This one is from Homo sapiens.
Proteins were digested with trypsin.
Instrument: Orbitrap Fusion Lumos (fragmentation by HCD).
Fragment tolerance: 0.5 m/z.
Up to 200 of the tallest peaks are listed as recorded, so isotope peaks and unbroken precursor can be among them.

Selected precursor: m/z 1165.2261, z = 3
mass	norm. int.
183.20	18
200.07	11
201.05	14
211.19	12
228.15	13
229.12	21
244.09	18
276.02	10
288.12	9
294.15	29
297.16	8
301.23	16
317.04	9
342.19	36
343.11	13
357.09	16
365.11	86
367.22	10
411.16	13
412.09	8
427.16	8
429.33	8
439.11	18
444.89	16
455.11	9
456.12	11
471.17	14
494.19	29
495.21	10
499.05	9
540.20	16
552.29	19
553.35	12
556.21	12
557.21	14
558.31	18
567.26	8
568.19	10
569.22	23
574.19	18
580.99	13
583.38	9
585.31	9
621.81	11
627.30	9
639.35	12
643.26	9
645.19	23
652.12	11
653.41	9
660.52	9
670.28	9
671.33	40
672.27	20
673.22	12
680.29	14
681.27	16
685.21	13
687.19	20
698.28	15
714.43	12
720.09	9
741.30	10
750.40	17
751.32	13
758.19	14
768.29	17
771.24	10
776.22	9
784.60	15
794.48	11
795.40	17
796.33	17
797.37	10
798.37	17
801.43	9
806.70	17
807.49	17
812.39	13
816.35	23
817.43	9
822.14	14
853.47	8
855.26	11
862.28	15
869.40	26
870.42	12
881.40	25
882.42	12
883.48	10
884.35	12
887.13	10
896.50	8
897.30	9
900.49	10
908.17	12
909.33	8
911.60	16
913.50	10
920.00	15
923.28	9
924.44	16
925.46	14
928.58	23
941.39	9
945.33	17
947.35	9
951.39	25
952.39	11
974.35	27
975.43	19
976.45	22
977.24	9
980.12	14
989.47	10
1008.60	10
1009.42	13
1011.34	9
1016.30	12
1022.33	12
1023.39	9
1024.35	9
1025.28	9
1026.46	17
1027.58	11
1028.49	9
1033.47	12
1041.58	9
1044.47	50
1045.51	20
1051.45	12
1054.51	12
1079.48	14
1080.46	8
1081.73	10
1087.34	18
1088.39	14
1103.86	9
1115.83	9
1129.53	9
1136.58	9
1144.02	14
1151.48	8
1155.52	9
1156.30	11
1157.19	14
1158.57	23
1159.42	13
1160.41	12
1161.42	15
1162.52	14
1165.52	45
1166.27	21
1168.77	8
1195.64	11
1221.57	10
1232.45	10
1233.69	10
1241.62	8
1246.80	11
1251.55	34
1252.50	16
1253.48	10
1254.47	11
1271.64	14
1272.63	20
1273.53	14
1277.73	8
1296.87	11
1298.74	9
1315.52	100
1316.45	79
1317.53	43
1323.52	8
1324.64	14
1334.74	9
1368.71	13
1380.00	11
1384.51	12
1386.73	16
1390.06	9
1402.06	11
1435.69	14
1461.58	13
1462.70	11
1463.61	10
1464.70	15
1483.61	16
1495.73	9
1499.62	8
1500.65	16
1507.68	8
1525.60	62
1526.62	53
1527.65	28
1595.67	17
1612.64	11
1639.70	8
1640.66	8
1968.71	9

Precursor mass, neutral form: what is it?
3492.656 Da, where the mass equals 3 times (m/z − 1.00728).

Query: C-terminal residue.
Lysine [K].

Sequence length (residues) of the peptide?
A total of 30 residues.

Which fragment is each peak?
y(11) 1315.52; y(3) 365.11; y(11) 13C 1316.45; y(13) 1525.60; y(13) 13C 1526.62; b(9) 1044.47; b(22)-H2O++ 1251.55; y(2) 294.15; y(4) 494.19; y(8) 974.35; b(7) 816.35; b(16)++ 928.58; b(10) 1158.57; y(5) 645.19; b(9) 13C 1045.51; y(8) 13C 975.43; b(5) 574.19; y(9) 1087.34; b(9)-H2O 1026.46; b(7)-H2O 798.37; b(8) 945.33; b(26)++ 1500.65; b(5)-NH3 557.21; y(6) 758.19; y(9) 13C 1088.39; b(11) 1271.64; b(24)++ 1368.71; b(10) 13C 1159.42; b(5)-H2O 556.21; b(18)++ 1033.47; b(9)-H2O 13C 1027.58; y(4) 13C 495.21; y(16)++ 941.39; b(7) 13C 817.43; b(6)-NH3 670.28; b(3) 317.04; b(13) 1499.62; b(4)-H2O 427.16; y(20)++ 1168.77; y(13)-H2O 1507.68

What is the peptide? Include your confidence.
SNDKELEEVNLNNIQDIPIPMLSELC[Trioxidation]EAM[Oxidation]K
Confidence: 0.90